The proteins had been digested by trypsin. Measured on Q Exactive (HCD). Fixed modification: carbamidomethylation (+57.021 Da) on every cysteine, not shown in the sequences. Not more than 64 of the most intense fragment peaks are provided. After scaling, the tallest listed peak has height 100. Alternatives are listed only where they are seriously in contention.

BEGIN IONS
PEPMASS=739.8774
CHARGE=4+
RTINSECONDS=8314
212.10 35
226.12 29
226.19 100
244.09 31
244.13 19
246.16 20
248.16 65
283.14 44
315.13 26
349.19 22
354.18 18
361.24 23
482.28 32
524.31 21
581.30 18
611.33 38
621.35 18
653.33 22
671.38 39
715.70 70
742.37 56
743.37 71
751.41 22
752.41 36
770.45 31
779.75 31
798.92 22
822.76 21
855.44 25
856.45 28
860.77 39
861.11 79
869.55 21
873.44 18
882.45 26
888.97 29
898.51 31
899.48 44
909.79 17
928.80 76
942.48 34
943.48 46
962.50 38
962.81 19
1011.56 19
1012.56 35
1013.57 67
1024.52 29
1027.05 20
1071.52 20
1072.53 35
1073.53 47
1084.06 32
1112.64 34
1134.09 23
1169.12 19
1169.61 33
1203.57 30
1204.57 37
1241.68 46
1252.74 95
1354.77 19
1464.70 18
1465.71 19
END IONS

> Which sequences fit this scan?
{"ATGFNEAVDKFYQMLEVDKVFYITK": "99%"}

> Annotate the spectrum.
212.10 b3-18, 248.16 y2, 315.13 internal NEA, 361.24 y3, 524.31 y4, 621.35 y10^2, 671.38 y5, 770.45 y6, 779.75 y19^3, 798.92 y13-17^2, 822.76 y20^3, 860.77 y21^3, 861.11 y21^3+i, 888.97 y14^2, 909.79 y22^3, 928.80 y23^3, 962.50 y15^2, 1013.57 y8, 1084.06 y17^2, 1112.64 y9, 1169.12 y19^2, 1241.68 y10, 1354.77 y11

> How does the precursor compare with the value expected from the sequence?
The theoretical m/z is 739.8755, which gives an error of +2.6 ppm.

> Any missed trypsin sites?
Missed cleavages: 2; C-terminal to K10 and K19.

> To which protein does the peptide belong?
Replication protein A subunit (NEMVEDRAFT_v1g171280, A7SJL0), residues 244 to 268.